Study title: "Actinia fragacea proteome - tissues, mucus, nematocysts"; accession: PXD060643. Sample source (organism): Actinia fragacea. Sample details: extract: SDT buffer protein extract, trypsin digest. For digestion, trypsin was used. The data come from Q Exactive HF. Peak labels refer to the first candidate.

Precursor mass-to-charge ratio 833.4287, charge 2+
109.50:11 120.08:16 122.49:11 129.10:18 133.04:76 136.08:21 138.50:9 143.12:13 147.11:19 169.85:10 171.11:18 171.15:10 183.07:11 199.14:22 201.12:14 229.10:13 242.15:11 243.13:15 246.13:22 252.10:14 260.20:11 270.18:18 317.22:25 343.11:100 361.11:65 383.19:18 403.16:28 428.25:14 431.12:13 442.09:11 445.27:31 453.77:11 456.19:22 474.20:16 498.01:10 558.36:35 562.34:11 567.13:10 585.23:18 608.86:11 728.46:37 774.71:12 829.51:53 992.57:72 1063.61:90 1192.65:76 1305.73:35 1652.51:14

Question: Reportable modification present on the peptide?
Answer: Affirmative: carbamidomethylation on C3.

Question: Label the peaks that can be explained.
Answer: 147.11 -> y1+ +K, 260.20 -> y2+ +L, 317.22 -> y3+ +G, 445.27 -> y4+ +Q, 558.36 -> y5+ +I, 728.46 -> y7+ +GI, 829.51 -> y8+ +T, 992.57 -> y9+ +Y, 1063.61 -> y10+ +A, 1192.65 -> y11+ +E, 1305.73 -> y12+ +L, 361.11 -> b3+ +EAC[Carbamidomethyl], 474.20 -> b4+ +L, 129.10 -> y1-H2O+, 428.25 -> y4-NH3+, 183.07 -> b2-H2O+, 343.11 -> b3-H2O+, 456.19 -> b4-H2O+, 585.23 -> b5-H2O+, 143.12 -> int GI-CO, 171.11 -> int GI, 242.15 -> int IQ, 243.13 -> int LE, 403.16 -> int C[Carbamidomethyl]LE, 133.04 -> imm. C(cam), 136.08 -> imm. Y

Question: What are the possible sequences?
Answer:
* EAC[Carbamidomethyl]LEAYTGIIQGLK (confidence 0.99)

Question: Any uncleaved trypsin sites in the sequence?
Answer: No missed sites.

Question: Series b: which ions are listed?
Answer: b3 and b4.

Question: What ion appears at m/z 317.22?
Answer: Ion y3+ is the peak at m/z 317.22: the last 3 residues (GLK), charge 1+.